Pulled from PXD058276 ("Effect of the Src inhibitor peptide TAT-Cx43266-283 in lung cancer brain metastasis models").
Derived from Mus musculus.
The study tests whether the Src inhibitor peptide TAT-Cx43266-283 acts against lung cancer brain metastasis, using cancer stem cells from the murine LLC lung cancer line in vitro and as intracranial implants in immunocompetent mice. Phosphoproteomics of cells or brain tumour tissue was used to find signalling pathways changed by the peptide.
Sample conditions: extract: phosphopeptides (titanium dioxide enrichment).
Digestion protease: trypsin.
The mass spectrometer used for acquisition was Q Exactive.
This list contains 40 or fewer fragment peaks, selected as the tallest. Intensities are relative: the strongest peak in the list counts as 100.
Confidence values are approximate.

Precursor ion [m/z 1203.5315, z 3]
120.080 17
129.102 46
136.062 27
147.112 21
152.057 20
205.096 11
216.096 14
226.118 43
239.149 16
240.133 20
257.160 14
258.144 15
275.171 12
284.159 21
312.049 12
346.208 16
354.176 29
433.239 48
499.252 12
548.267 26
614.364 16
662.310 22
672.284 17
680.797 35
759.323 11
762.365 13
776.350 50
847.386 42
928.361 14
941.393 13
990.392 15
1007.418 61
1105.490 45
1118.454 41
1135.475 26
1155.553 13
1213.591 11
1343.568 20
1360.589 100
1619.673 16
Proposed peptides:
* TSLSQKPLNNNSEGDAEGFGSDPQQC[Carbamidomethyl]ANNDSAQK | 90%
Modified residues: carbamidomethylation on C26
Molecular formula: C144H226N46O61S
Theoretical neutral mass: 3607.5717 Da
Error: +0.3 ppm
Cleavages seen: 12 of 33
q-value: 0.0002
Protein: Inactive tyrosine-protein kinase PEAK1 (Peak1, Q69Z38)
Protein's organism: Mus musculus
Neutral mass: 3607.573 Da
Stretches of unproven order: T1-F19, G20-D22, P23-Q24
Annotated peaks:
120.080  immonium F
129.102  y(1)-H2O
147.112  y(1)
205.096  int GF
216.096  int SQ
226.118  int PQ
257.160  y(2)-H2O
258.144  y(2)-NH3
275.171  y(2)
284.159  b(3)-H2O
346.208  y(3)
354.176  int PQQ
433.239  y(4)
499.252  b(5)-H2O
548.267  y(5)
662.310  y(6)
672.284  y(12)-NH3++
680.797  y(12)++
759.323  y(7)-NH3
776.350  y(7)
847.386  y(8)
990.392  y(9)-NH3
1007.418  y(9)
1118.454  y(10)-NH3
1135.475  y(10)
1343.568  y(12)-NH3
1360.589  y(12)
1619.673  y(15)